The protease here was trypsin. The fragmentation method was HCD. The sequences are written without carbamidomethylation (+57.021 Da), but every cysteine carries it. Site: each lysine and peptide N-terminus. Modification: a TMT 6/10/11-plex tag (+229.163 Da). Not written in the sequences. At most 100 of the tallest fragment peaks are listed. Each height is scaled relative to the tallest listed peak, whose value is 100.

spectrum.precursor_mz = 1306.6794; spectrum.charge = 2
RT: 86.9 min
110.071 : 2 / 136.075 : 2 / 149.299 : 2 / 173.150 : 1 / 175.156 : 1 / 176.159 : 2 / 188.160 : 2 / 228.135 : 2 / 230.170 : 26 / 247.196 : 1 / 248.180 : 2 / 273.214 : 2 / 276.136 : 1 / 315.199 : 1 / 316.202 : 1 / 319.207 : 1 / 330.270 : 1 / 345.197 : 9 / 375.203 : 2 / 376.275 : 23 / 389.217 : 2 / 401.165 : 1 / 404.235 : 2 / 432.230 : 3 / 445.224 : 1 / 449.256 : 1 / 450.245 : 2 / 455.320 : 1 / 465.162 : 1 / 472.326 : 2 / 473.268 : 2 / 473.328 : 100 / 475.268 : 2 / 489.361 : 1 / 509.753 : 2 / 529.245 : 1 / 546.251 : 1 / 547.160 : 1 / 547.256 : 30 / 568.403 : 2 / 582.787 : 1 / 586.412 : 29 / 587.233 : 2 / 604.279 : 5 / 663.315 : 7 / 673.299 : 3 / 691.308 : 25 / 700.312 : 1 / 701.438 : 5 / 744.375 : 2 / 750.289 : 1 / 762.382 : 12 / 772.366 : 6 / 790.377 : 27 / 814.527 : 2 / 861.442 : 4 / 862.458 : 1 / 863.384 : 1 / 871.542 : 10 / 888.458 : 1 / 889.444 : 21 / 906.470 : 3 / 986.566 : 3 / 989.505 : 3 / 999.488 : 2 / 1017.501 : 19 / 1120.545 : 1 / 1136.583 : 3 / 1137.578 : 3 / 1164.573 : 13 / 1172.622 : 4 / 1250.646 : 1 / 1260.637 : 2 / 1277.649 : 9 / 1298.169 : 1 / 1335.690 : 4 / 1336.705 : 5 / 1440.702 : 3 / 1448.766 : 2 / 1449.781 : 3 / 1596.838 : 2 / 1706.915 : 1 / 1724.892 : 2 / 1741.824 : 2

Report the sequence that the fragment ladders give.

In neutral form, the 2+ precursor at m/z 1306.6794 has a mass of 2611.344 Da.

y fragments, read from the C-terminus, starting with one water and one proton (19.018):
y1 376.275: +357.257 = K(+229.16)
y2 473.328: +97.053 = P
y3 586.412: +113.084 = L/I
y4 701.438: +115.026 = D
y5 814.527: +113.089 = L/I
y6 871.542: +57.015 = G
y7 986.566: +115.024 = D
y9 1172.622: +186.056 = perhaps A + D, or E + G (order unknown)
y10 1335.690: +163.068 = Y
y11 1448.766: +113.076 = L/I
What is left from the last y ion to MH+: 1163.59 = a gap of unknown composition

The b ladder begins at 1.007 (a proton) and is read from the N-terminus:
b1 345.197: +344.190 = D with the terminal +229.16
b2 432.230: +87.033 = S
b3 547.256: +115.026 = D
b4 604.279: +57.023 = G
b5 691.308: +87.029 = S
b6 790.377: +99.069 = V
b7 889.444: +99.067 = V
b8 1017.501: +128.057 = Q
b9 1164.573: +147.072 = F
b10 1277.649: +113.076 = L/I
b11 1440.702: +163.053 = Y

Together the steps give DSDGSVVQFLY{186.056}DGLDLPK, with each open stretch written as its mass. I and L are not distinguished.

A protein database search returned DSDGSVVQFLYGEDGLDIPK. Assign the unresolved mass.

The gap of 186.056 is GE, calculated 186.064.
The whole peptide comes to 2611.342 Da, against 2611.344 measured.

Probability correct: 99%
Peak labels:
- Y immonium, 136.075
- int VQ, 228.135
- tag ion, 230.170
- int QF, 276.136
- b(1), 345.197
- int VQF, 375.203
- y(1), 376.275
- int QFL, 389.217
- int DGLD, 401.165
- a(2), 404.235
- b(2), 432.230
- y(2)-H2O, 455.320
- int YGED, 465.162
- y(2), 473.328
- b(3)-H2O, 529.245
- b(3), 547.256
- y(3)-H2O, 568.403
- y(3), 586.412
- b(4), 604.279
- a(5), 663.315
- b(5)-H2O, 673.299
- b(5), 691.308
- y(4), 701.438
- a(6), 762.382
- b(6)-H2O, 772.366
- b(6), 790.377
- y(5), 814.527
- y(13)++, 862.458
- y(6), 871.542
- b(7), 889.444
- y(7), 986.566
- a(8), 989.505
- b(8)-H2O, 999.488
- b(8), 1017.501
- a(9), 1136.583
- a(9) iso1, 1137.578
- b(9), 1164.573
- y(9), 1172.622
- b(10)-NH3, 1260.637
- b(10), 1277.649
- parent-NH3++, 1298.169
- y(10), 1335.690
- b(11), 1440.702
- y(11), 1448.766
- y(11) iso1, 1449.781
- b(14), 1741.824